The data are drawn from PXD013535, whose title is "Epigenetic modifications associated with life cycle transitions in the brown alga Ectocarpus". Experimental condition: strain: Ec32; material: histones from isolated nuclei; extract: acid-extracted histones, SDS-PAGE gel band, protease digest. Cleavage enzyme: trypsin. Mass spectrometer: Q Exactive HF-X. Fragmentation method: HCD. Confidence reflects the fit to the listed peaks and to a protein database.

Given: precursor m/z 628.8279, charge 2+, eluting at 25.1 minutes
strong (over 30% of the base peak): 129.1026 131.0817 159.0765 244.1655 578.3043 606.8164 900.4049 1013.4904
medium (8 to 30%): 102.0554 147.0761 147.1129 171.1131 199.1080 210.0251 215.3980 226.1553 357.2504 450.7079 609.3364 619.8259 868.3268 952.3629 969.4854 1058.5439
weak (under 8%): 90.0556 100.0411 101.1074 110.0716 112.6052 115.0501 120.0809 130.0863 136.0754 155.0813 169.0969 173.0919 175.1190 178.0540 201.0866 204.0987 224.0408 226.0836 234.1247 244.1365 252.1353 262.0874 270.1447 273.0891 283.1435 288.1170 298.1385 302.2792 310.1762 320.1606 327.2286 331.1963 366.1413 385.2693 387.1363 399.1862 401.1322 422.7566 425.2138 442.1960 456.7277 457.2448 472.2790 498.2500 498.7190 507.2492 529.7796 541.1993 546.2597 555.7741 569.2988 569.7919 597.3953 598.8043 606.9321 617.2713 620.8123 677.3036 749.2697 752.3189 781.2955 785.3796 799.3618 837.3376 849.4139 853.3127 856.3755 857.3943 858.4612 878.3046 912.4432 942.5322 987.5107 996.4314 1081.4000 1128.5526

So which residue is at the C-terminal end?
Lysine, K.

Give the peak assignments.
y1 +K at 147.1129 | y2 +P at 244.1655 | y3 +L at 357.2504 | y4 +D at 472.2790 | y7 +TRE at 858.4612 | y8 +E at 987.5107 | y9 +A at 1058.5439 | y9^2 at 529.7796 | y10^2 +P at 578.3043 | b2 +TP at 199.1080 | b3 +A at 270.1447 | b4 +E at 399.1862 | b7 +TRE at 785.3796 | b8 +D at 900.4049 | b8^2 at 450.7079 | b9 +L at 1013.4904 | b9^2 at 507.2492 | b10^2 +P at 555.7741 | y1-H2O at 129.1026 | y1-NH3 at 130.0863 | y2-H2O at 226.1553 | y10-H2O^2 at 569.2988 | y10-NH3^2 at 569.7919 | b3-H2O at 252.1353 | b6-NH3^2 at 320.1606 | b8-NH3^2 at 442.1960 | a2 at 171.1131 | prec-H2O^2 at 619.8259 | internal PA at 169.0969 | internal AE-CO at 173.0919 | internal AE at 201.0866 | internal PAE at 298.1385 | imm(K) at 101.1074 | imm(E) at 102.0554

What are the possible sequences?
* TPAETREDLPK (firm)

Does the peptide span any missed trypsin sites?
1 (after R6).

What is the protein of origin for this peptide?
sulfate adenylyltransferase (ATS, D8LRL3), residues 235 to 245.